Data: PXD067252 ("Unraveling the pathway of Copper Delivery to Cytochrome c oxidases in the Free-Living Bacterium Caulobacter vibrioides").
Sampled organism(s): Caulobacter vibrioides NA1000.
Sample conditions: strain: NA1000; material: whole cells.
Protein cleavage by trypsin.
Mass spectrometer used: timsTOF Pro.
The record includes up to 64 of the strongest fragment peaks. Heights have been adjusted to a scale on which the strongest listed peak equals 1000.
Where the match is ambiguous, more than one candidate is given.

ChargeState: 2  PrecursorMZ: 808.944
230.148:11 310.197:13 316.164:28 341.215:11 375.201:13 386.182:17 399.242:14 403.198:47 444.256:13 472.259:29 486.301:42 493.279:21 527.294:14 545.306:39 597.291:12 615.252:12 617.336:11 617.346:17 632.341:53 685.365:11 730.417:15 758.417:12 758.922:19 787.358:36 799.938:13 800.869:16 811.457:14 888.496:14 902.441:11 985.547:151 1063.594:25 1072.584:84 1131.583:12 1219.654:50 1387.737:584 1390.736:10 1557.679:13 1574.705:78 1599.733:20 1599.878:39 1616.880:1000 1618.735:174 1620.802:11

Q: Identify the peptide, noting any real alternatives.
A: TKPAFSPSALMPLTR
How sure: 99%

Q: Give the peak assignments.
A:
p: 1616.880
y13: 1387.737
y9: 985.547
y10: 1072.584
b6: 632.341
y11: 1219.654
internal PAFS: 403.198
y4: 486.301
b5: 545.306
internal PAF: 316.164
y9++: 493.279
y14++ isotope: 758.922
y5: 617.346
y6: 730.417
b5-H2O: 527.294
y8: 888.496
internal KPAF: 444.256
p-H2O++: 799.938
y14++: 758.417
b11: 1131.583
b2: 230.148
y13-H2O++: 685.365